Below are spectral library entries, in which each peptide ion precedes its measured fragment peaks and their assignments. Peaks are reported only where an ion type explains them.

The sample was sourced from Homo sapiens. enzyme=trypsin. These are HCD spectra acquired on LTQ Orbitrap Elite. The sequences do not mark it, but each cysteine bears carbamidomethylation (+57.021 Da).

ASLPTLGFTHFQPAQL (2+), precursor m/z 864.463
120.081 27 Imm-F
159.077 13 b2
242.150 81 y2-H2O
243.133 67 y2-NH3
254.150 48 b3-H2O
260.161 46 y2
294.181 26 LPT-H2O internal
297.156 95 QPA internal
312.193 14 LPT internal
331.200 12 y3
411.226 15 y4-NH3
428.251 100 y4
452.256 11 b5-H2O
514.244 12 THFQ internal
840.422 11 y7
1145.586 22 y10
1172.606 11 b11
1300.669 18 b12
1456.753 11 y13
Confidence: 99%